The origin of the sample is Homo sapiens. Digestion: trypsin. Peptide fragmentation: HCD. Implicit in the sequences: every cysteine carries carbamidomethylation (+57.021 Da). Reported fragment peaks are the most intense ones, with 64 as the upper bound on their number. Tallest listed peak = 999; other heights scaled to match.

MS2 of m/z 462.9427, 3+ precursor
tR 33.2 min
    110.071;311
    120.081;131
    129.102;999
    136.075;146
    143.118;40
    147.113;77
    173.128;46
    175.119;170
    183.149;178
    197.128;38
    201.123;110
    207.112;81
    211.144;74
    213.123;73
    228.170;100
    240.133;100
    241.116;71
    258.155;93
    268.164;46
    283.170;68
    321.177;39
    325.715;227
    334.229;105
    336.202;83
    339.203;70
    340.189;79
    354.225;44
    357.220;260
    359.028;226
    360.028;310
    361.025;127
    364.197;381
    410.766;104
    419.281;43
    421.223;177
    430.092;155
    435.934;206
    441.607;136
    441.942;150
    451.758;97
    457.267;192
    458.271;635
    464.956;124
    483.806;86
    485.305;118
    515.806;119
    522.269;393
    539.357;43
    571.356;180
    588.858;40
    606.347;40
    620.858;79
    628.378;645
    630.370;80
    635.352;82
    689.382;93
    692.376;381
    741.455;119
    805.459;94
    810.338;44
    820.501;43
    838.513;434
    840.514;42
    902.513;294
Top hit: KEVKPLGLTVM[+15.9949]R - 99%
Modifications: oxidation on M11
Calculated mass: 1385.8065 Da
Cleavages seen: 8 of 11
Source protein: Phytanoyl-CoA dioxygenase, peroxisomal (PHYH, O14832)
Location: 91-102
Organism: Homo sapiens
Observed mass: 1385.806 Da
Stretches of unproven order: K1-V3, V10-M11
What each peak is: y6-CH4SO 628.378; y4-CH4SO 458.271; y8-CH4SO 838.513; y4 522.269; y6 692.376; y8 902.513; parent-NH3+++ 457.267; y5-CH4SO 571.356; y3 421.223; y1 175.119; parent-CH4SO+++ isotope 441.942; parent-CH4SO+++ 441.607; y9++ 515.806; b4 485.305; b2-H2O 240.133; y8++ 451.758; y7 805.459; y2-CH4SO 258.155; b9++ 483.806; y5 635.352; y11-H2O++ 620.858; b3-NH3 340.189; b2-NH3 241.116; b3-H2O 339.203; b5-NH3++ 283.170; PLG internal 268.164